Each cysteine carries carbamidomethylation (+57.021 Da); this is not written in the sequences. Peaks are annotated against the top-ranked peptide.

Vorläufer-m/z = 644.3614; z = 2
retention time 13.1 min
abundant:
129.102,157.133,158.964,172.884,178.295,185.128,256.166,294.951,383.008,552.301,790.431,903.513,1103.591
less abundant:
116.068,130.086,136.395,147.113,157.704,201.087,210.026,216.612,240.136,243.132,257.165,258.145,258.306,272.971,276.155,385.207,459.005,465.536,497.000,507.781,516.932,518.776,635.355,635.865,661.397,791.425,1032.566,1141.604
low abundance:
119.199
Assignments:
- 129.102: y1-H2O
- 130.086: y1-NH3
- 147.113: y1
- 157.133: a2
- 185.128: b2
- 201.087: int AE
- 243.132: int EL
- 256.166: b3
- 258.145: y2-H2O
- 276.155: y2
- 385.207: b4
- 507.781: y8-H2O^2
- 552.301: y9^2
- 635.355: prec-H2O^2
- 790.431: y6
- 903.513: y7
- 1032.566: y8
- 1103.591: y9
- 1141.604: b10
Candidates:
1. AIAELEKEKEK: near certain
PTMs: none; Elemental formula: C56H98N14O20; Calculated mass: 1286.7082 Da; Matched intensity: 61%; Backbone bonds with an ion: 6 of 10; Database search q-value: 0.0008

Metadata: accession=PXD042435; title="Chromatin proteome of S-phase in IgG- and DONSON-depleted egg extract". Organism of origin: Xenopus laevis. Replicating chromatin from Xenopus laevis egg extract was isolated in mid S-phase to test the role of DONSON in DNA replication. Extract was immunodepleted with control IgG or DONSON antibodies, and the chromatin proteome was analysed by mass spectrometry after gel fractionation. Experimental condition: material: egg extract replicating chromatin; fraction: band 02. Proteins were digested with trypsin. The instrument used was Orbitrap Fusion Lumos.